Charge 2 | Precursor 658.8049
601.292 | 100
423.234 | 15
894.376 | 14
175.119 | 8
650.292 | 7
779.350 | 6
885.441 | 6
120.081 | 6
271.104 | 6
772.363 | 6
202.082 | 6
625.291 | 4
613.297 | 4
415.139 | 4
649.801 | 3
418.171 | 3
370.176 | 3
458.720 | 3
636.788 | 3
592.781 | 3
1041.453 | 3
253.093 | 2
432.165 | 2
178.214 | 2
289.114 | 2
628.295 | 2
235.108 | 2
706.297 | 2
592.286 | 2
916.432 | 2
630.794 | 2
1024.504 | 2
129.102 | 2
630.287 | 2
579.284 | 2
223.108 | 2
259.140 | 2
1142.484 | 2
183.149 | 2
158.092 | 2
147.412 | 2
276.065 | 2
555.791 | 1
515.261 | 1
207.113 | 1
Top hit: DC(cam)RLFSDFTR
How sure: near certain
Modified residues: carbamidomethylation on C2
Theoretical neutral mass: 1315.5979 Da
Precursor mass error: -2.0 ppm
Explained intensity: 78%
Cleavages seen: 9 of 9
Precursor neutral mass: 1315.595 Da
Residues whose order the peaks leave open: none
Peak labels:
601.292: y9^2+
423.234: y3
894.376: b7
175.119: y1
650.292: parent-17^2+
779.350: b6
885.441: y7
120.081: immonium F
772.363: y6
625.291: y5
415.139: b3-17
649.801: parent-18^2+
592.781: y9-17^2+
1041.453: b8
432.165: b3
235.108: int FS
592.286: y9-18^2+
259.140: y2-17
1142.484: b9
158.092: y1-17
276.065: b2
207.113: int FS-28

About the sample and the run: Conditions of this sample: run type: standard; material: synthetic tryptic peptide pool. Precursors were fragmented using HCD; instrument: Orbitrap Fusion ETD. No biological sample was used; the peptides were synthesised.